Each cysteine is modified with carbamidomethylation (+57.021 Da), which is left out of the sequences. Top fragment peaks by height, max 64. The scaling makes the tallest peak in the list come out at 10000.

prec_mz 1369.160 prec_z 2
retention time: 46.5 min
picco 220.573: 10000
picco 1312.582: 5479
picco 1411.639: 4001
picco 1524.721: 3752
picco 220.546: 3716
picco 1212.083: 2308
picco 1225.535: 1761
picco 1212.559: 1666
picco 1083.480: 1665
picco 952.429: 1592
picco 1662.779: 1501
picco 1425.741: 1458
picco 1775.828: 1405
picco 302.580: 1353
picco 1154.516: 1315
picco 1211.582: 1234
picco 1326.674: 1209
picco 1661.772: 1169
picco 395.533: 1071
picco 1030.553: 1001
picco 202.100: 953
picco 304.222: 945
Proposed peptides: {"LTTPTYGDLNHLVSAAMSGVTCCLR": 0.90}
PTMs: only the fixed ones
Cleavages seen: 10 of 24
Protein match: Tubulin beta chain (P10878)
Location: 217-241
Species: Toxoplasma gondii
Neutral mass: 2736.305 Da
Interpreted peaks: y8+ 952.429, y9+ 1083.480, y10+ 1154.516, y22++ 1211.582, y22++ M+1 1212.083, y11+ 1225.535, y12+ 1312.582, b12+ 1326.674, y13+ 1411.639, b13+ 1425.741, y14+ 1524.721, y15+ 1661.772, y15+ M+1 1662.779, y16+ 1775.828

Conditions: The sample originates from Toxoplasma gondii RH. Conditions of this sample: strain: RH TIR1; material: tachyzoites grown in human foreskin fibroblasts; genotype: parental (RHTIR1); treatment: no auxin (IAA); time: 48 h post-infection; extract: anti-HA immunoprecipitate. For digestion, trypsin was used. The mass spectrometer used was Q Exactive HF, with HCD as the fragmentation method.